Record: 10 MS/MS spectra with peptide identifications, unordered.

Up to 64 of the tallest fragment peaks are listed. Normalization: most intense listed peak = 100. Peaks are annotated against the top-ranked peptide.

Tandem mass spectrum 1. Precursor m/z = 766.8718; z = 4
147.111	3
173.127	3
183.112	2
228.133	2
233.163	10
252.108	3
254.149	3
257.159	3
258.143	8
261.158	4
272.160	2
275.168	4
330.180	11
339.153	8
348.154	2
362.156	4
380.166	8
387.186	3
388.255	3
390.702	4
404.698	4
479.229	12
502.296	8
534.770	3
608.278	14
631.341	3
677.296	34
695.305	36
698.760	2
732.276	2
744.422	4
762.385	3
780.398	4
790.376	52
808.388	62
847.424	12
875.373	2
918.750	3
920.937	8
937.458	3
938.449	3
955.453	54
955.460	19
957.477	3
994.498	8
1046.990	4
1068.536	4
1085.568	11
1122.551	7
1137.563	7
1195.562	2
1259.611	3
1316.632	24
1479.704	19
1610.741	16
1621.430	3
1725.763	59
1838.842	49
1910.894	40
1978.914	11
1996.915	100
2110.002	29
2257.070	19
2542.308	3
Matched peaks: y1 (147.111) | int QV (228.133) | int IF-CO (233.163) | b2 (252.108) | int LSA-H2O (254.149) | y2-H2O (257.159) | y2-NH3 (258.143) | int IF (261.158) | int LSA (272.160) | y2 (275.168) | b6-H2O 2+ (339.153) | b6 2+ (348.154) | b3-H2O (362.156) | b3 (380.166) | int SAID (387.186) | y3 (388.255) | b7 2+ (404.698) | b4 (479.229) | y4 (502.296) | b9 2+ (534.770) | b5 (608.278) | y5 (631.341) | b6-H2O (677.296) | b6 (695.305) | y6 (744.422) | a7 (780.398) | b7-H2O (790.376) | b7 (808.388) | y7 (847.424) | b8-H2O (937.458) | y24 3+ (938.449) | y16 2+ (955.453) | b8 (955.460) | y8 (994.498) | y18-NH3 2+ (1046.990) | b9 (1068.536) | y9 (1122.551) | b10-H2O (1137.563) | y10 (1259.611) | y11 (1316.632) | y12 (1479.704) | y13 (1610.741) | y14 (1725.763) | y15 (1838.842) | y17-H2O (1978.914) | y17 (1996.915) | y18 (2110.002) | y19 (2257.070)
Interpretation: HNQVESIFLSAIDMYGHQFCIENLQK
Estimated probability: 0.99

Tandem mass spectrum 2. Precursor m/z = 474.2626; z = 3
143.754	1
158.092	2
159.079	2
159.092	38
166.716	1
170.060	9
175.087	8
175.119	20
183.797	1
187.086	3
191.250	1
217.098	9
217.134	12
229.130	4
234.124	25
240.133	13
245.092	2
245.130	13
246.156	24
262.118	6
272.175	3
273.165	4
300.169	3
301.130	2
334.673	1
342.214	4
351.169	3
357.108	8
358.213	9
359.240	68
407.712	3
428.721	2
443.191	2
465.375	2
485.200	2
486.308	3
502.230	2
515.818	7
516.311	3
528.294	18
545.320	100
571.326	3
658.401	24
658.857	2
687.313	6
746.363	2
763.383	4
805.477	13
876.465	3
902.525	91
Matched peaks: a2 (217.134) | b2 (245.130) | y4 2+ (273.165) | b3 (358.213) | y4-NH3 (528.294) | y4 (545.320) | y5 (658.401) | b6-NH3 (746.363) | b6 (763.383) | b7 (876.465)
Interpretation: MLLQNYLQNRK
Estimated probability: 0.90

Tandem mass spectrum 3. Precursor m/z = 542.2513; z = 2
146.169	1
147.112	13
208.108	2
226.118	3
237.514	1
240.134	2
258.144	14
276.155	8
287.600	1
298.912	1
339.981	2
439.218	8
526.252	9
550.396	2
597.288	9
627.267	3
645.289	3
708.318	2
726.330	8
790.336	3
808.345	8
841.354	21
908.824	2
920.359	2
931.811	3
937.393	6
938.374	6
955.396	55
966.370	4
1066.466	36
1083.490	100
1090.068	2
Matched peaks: y1 (147.112) | b2-NH3 (226.118) | y2-H2O (258.144) | y2 (276.155) | y3 (439.218) | y4 (526.252) | y5 (597.288) | b6-H2O (627.267) | b6 (645.289) | y6-H2O (708.318) | y6 (726.330) | b7-H2O (790.336) | b7 (808.345) | y7 (841.354) | b8-NH3 (920.359) | b8 (937.393) | y8-NH3 (938.374) | y8 (955.396) | parent (1083.490)
Interpretation: KNDEASYEK
Estimated probability: 0.99

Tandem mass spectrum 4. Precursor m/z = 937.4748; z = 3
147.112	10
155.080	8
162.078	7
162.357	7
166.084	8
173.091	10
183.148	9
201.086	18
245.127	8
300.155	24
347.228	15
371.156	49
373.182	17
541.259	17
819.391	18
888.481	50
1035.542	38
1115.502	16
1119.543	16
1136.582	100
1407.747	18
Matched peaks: y1 (147.112) | int PG (155.080) | a2 (173.091) | b2 (201.086) | int FP (245.127) | b3 (300.155) | y3 (347.228) | int PFQ (373.182) | int PGSVAE (541.259) | b7 (819.391) | y8 (888.481) | y9 (1035.542) | y10-NH3 (1119.543) | y10 (1136.582)
Interpretation: EAVFPFQPGSVAEVCITFDQANLTVK
Estimated probability: 0.90

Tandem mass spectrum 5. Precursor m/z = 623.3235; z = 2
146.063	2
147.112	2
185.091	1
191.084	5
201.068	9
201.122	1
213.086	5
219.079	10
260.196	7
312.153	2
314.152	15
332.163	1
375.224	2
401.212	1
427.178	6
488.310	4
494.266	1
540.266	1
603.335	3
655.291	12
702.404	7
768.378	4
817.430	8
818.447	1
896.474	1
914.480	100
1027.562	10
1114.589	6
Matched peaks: y1 (147.112) | int PD-CO (185.091) | a2 (191.084) | b2-H2O (201.068) | int SL (201.122) | int PD (213.086) | b2 (219.079) | y2 (260.196) | int PDV (312.153) | b3-H2O (314.152) | b3 (332.163) | y3 (375.224) | int PDVD (427.178) | y4 (488.310) | int PDVDL (540.266) | y5 (603.335) | int PDVDLD (655.291) | y6 (702.404) | y7 (817.430) | y8-H2O (896.474) | y8 (914.480) | y9 (1027.562) | y10 (1114.589)
Interpretation: MSLPDVDLDLK
Estimated probability: 0.99

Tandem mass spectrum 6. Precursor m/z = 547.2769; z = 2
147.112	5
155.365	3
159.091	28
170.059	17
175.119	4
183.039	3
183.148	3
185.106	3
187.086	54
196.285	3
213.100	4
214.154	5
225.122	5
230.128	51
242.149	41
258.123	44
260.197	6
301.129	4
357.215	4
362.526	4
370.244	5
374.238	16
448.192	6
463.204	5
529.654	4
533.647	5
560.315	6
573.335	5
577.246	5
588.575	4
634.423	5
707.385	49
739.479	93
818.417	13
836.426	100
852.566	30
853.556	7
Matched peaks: y1 (147.112) | imm W (159.091) | a2 (230.128) | b2 (258.123) | y2 (260.197) | int WN (301.129) | y3-NH3 (357.215) | y3 (374.238) | int FWN (448.192) | y4 (560.315) | y5 (707.385) | y6-H2O (818.417) | y6 (836.426)
Interpretation: AWEFWNLK
Estimated probability: 0.99

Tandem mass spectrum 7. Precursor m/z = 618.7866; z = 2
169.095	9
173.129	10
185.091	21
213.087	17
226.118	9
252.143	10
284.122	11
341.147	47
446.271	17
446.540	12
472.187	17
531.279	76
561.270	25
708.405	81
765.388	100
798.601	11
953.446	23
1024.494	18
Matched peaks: int PA (169.095) | a2 (185.091) | b2 (213.087) | int PAG (226.118) | b3 (284.122) | b4 (341.147) | b5 (472.187) | y5 (531.279) | y11 2+ (561.270) | y7 (765.388) | y9 (953.446) | y10 (1024.494)
Interpretation: DPAGMPHPETGK
Estimated probability: 0.99

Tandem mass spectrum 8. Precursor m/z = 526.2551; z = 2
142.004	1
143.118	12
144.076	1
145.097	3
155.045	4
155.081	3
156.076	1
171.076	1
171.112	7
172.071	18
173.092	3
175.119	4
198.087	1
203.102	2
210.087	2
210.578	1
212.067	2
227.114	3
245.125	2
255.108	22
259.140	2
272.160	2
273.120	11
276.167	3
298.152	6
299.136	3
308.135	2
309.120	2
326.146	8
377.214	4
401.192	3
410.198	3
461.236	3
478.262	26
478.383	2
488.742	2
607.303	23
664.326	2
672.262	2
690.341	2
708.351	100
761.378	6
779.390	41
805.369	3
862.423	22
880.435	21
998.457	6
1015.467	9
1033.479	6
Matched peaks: a2 (144.076) | int TA-CO (145.097) | b2-NH3 (155.045) | int TA-H2O (155.081) | b2 (172.071) | int TA (173.092) | y1 (175.119) | int TT (203.102) | a3 (245.125) | b3-H2O (255.108) | y2-NH3 (259.140) | b3 (273.120) | y2 (276.167) | b4-H2O (326.146) | y3 (377.214) | y4-NH3 (461.236) | y4 (478.262) | y9-H2O 2+ (488.742) | y5 (607.303) | y6-H2O (690.341) | y6 (708.351) | y7-H2O (761.378) | y7 (779.390) | y8-H2O (862.423) | y8 (880.435)
Interpretation: GNTATETTTR
Estimated probability: 0.99

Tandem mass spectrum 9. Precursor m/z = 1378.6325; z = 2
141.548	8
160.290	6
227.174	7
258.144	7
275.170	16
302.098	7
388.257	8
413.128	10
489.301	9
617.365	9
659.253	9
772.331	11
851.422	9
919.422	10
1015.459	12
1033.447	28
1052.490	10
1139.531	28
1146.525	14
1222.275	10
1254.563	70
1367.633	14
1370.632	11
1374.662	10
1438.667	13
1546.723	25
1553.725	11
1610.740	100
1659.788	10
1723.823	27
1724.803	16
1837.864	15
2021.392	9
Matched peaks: b2 (227.174) | y2-NH3 (258.144) | y2 (275.170) | int EDG (302.098) | y3 (388.257) | y4 (489.301) | y5 (617.365) | b7 (772.331) | y7 (851.422) | b8 (919.422) | b9 (1033.447) | y9 (1052.490) | y10 (1139.531) | b10 (1146.525) | y11 (1254.563) | y12 (1367.633) | y13 (1438.667) | y15-CH4SO (1546.723) | y14 (1553.725) | y15 (1610.740) | y16 (1723.823) | y17 (1837.864)
Interpretation: LLEDGEDFNLGDALDSSNSM[+15.9949]QTIQK
Estimated probability: 0.99

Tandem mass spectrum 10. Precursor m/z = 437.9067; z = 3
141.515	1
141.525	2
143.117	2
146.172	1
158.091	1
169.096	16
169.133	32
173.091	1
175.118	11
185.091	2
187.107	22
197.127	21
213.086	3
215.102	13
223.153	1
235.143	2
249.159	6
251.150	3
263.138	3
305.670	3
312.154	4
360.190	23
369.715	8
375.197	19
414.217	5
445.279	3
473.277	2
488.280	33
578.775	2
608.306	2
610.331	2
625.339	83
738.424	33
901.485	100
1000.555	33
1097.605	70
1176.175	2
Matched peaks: y1-NH3 (158.091) | int PV-CO (169.133) | y1 (175.118) | int DP-CO (185.091) | a2 (187.107) | int PV (197.127) | int DP (213.086) | b2 (215.102) | int IH-CO (223.153) | int VY-CO (235.143) | int IH (251.150) | int VY (263.138) | b3 (312.154) | int PVY (360.190) | y6 2+ (369.715) | y3 (375.197) | int PVYI (473.277) | y4 (488.280) | int PVYIH (610.331) | y5 (625.339) | y6 (738.424) | y7 (901.485) | y8 (1000.555) | y9 (1097.605)
Interpretation: VDPVYIHLAER
Estimated probability: 0.99

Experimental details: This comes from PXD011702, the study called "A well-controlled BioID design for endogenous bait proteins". The sample material stems from Homo sapiens. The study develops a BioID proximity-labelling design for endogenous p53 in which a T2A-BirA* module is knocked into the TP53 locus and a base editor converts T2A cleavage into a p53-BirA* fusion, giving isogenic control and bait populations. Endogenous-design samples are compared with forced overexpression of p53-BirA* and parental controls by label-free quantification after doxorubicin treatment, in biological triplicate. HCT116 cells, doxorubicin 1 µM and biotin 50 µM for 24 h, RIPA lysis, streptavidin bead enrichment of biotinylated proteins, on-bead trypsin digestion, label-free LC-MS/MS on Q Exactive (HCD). enzyme=trypsin. Data acquired on Q Exactive. Fragment m/z values are singly charged equivalents where a charge could be assigned, and as recorded otherwise.